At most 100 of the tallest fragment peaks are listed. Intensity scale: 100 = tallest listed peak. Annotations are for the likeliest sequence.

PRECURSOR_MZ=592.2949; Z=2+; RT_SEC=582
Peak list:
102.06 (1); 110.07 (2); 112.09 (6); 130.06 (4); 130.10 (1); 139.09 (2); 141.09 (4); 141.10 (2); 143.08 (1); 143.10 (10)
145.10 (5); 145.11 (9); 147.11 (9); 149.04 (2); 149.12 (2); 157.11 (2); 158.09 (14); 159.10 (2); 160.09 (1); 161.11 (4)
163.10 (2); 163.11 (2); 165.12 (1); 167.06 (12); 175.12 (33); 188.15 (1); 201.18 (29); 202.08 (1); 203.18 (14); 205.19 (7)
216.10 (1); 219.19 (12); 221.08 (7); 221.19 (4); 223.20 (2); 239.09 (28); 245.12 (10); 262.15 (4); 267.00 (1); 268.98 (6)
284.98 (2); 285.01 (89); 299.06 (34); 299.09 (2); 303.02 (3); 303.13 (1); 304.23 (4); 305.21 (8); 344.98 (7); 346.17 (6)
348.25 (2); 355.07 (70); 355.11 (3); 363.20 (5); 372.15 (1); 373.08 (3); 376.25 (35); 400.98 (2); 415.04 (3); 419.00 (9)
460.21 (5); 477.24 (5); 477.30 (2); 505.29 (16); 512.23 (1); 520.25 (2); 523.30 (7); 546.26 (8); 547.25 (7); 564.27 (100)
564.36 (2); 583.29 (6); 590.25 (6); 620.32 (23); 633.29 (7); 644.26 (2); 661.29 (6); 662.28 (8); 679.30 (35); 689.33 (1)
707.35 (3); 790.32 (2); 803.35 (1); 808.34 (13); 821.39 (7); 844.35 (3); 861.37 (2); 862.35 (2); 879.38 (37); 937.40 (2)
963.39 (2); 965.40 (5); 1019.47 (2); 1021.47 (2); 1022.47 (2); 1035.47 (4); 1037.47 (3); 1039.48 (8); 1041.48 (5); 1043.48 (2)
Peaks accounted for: 175.12 [y1 +R], 262.15 [y2 +S], 363.20 [y3 +T], 477.24 [y4 +N], 564.27 [y5 +S], 679.30 [y6 +N[Deamidated]], 808.34 [y7 +E], 376.25 [b1 +[iTRAQ8plex]-A], 505.29 [b2 +E], 620.32 [b3 +N[Deamidated]], 707.35 [b4 +S], 821.39 [b5 +N], 157.11 [y1-H2O], 158.09 [y1-NH3], 245.12 [y2-NH3], 346.17 [y3-NH3], 460.21 [y4-NH3], 546.26 [y5-H2O], 547.25 [y5-NH3], 661.29 [y6-H2O], 662.28 [y6-NH3], 790.32 [y7-H2O], 689.33 [b4-H2O], 348.25 [a1], 477.30 [a2], 583.29 [parent-H2O++], 102.06 [Imm-E], 112.09 [Imm-R-NH3]
Top hit: [iTRAQ8plex]-AEN[Deamidated]SNTSR
Conf.: 99%
Mods: an iTRAQ 8-plex tag on the N-terminus and deamidation on N3
Elemental formula: C39[13C]7H78N15[15N]O20
Monoisotopic mass: 1182.5783 Da
Error: -2.6 ppm
Share of listed intensity explained: 40%
Backbone bonds with an ion: 7 of 7
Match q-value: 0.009
From protein: Asparagine--tRNA ligase (asnS, B0JN99)
Residues: 223-230
Taxon: Microcystis aeruginosa
Order taken from the database: none

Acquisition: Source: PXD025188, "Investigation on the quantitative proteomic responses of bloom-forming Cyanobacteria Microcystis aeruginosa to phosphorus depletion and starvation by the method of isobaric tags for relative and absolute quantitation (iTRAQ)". Organism of origin: Microcystis aeruginosa. The sample: strain: FACHB-905; material: cells; medium: BG-11 with varied phosphorus; time: 7 days; mixed conditions: phosphorus 5.4 mg/L (2 replicates), 0.054 mg/L (3 replicates), 0 mg/L (3 replicates); fraction: SCX fraction 7. Protein cleavage by trypsin. Acquired on Q Exactive HF with HCD.